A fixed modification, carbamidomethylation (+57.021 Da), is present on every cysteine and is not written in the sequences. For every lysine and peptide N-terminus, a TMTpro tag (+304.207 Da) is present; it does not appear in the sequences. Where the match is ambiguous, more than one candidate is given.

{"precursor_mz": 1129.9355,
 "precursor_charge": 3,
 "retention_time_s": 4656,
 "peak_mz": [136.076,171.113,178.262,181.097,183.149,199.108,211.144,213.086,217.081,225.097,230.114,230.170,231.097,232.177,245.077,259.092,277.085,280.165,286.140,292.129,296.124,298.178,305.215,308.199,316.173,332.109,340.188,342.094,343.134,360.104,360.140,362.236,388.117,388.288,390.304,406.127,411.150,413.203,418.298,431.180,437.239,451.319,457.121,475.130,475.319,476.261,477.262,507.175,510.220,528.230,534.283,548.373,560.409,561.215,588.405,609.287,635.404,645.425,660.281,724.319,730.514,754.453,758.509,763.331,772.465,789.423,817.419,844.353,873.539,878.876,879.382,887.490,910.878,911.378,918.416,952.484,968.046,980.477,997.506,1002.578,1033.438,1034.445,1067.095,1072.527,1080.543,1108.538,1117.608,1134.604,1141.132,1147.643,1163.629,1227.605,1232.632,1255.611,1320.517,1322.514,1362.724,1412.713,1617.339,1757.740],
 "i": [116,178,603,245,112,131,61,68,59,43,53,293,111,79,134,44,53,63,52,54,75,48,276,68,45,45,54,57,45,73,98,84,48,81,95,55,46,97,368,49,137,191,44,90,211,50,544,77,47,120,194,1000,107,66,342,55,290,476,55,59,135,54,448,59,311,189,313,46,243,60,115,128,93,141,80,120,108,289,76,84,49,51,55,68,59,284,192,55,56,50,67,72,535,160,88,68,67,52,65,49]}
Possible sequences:
  GDGPWYQFPTPEKEFIDHSPK 99%
Modifications: only the fixed ones
Formula: C140[13C]21H234N30[15N]6O43
Calculated mass: 3386.7757 Da
Precursor mass error: +2.6 ppm
Cleavages seen: 14 of 20
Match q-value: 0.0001
Protein match: NADH dehydrogenase [ubiquinone] 1 beta subcomplex subunit 5, mitochondrial (Ndufb5, Q9CQH3)
Location: 164-184
Protein's organism: Mus musculus
Order taken from the database: P4-W5, P9-T10, P11-E14, F15-I16
Ions assigned: 136.076 (Y immonium), 305.215 (tag ion), 362.236 (b1), 451.319 (y1), 477.262 (b2), 534.283 (b3), 548.373 (y2), 635.404 (y3), 754.453 (y4-H2O), 772.465 (y4), 789.423 (a5), 817.419 (b5), 887.490 (y5), 952.484 (a6), 968.046 (y11++), 980.477 (b6), 1067.095 (y13++), 1080.543 (a7), 1108.538 (b7), 1147.643 (y7), 1227.605 (a8), 1255.611 (b8)

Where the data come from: In terms of species, the sample is from Mus musculus. Cleaved with trypsin. These are HCD spectra acquired on Orbitrap Fusion Lumos.